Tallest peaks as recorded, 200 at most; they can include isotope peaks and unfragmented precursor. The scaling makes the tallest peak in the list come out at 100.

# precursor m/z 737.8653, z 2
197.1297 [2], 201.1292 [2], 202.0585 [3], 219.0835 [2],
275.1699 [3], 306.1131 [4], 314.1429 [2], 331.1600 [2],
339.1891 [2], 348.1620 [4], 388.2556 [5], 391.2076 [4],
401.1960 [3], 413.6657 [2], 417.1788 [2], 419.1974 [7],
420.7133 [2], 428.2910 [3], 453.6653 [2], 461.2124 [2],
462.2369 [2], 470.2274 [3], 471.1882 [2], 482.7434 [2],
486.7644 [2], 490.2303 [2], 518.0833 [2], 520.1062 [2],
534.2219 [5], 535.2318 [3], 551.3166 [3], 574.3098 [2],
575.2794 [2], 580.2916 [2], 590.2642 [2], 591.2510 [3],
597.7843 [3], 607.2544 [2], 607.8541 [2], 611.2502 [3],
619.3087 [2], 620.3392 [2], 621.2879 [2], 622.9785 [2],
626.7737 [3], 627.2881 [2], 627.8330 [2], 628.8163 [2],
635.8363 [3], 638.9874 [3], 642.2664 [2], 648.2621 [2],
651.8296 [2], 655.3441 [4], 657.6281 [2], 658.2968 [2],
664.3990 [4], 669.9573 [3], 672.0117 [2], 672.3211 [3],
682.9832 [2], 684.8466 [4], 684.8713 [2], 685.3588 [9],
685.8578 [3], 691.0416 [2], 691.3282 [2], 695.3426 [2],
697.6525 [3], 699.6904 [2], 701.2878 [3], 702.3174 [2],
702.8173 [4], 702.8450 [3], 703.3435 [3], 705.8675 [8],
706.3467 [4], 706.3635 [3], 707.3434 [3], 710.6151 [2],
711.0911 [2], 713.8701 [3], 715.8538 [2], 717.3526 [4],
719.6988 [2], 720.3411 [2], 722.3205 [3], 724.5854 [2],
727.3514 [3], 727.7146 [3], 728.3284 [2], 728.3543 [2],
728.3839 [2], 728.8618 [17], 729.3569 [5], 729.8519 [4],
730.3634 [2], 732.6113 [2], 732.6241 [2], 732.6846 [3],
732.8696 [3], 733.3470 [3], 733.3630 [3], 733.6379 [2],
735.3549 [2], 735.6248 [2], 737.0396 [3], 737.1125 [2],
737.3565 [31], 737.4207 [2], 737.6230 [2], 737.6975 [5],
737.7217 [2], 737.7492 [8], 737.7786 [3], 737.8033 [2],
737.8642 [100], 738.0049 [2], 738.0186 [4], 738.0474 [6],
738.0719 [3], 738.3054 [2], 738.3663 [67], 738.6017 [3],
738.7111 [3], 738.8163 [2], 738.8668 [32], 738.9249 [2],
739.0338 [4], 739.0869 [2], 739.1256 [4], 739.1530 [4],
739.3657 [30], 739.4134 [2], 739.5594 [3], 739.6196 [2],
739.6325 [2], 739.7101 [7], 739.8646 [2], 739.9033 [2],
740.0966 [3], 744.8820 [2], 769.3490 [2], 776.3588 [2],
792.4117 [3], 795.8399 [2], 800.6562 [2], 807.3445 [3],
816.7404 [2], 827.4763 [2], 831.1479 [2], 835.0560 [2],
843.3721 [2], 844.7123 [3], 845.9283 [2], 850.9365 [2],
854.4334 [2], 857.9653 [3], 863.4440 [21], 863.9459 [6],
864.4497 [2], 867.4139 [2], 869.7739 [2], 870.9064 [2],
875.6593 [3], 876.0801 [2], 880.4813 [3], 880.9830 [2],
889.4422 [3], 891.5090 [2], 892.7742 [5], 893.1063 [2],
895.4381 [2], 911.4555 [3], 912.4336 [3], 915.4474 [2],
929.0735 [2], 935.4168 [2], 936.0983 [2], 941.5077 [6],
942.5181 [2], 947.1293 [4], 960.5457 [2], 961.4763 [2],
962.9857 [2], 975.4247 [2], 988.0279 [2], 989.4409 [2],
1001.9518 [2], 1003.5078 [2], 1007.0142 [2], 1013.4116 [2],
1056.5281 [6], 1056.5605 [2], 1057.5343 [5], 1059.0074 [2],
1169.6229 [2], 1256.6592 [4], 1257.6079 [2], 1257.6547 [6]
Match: AM[Oxidation]SLDGGYLYIAGK
Probability correct: 99%
Runners-up: nothing close
Modifications: oxidation on M2
Calculated mass: 1473.7174 Da
Precursor error: -0.9 ppm
Intensity explained: 26%
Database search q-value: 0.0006
Peptide ends: one end was not made by the enzyme
Assigned peaks: 219.08 -> b2 | 275.17 -> y3 | 306.11 -> b3 | 388.26 -> y4 | 419.20 -> b4 | 470.23 -> b5-CH4SO | 534.22 -> b5 | 551.32 -> y5 | 591.25 -> b6 | 648.26 -> b7 | 664.40 -> y6 | 705.87 -> parent-CH4SO²⁺ | 706.36 -> parent-CH4SO²⁺ isotope | 728.86 -> parent-H2O²⁺ | 729.36 -> parent-H2O²⁺ isotope | 729.85 -> parent-H2O²⁺ 2nd isotope | 737.86 -> parent²⁺ | 827.48 -> y7 | 941.51 -> y9 | 942.52 -> y9 isotope | 1056.53 -> y10 | 1057.53 -> y10 isotope | 1169.62 -> y11 | 1256.66 -> y12 | 1257.65 -> y12 isotope

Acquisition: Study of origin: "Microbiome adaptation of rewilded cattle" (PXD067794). Sample organism: Bos taurus. Experimental condition: material: feces; setting: rewilded free-ranging herd, forest and coastal foraging; extract: microbial cell protein, in-gel tryptic digest. The peptides come from proteins digested with trypsin. Acquired on timsTOF Pro.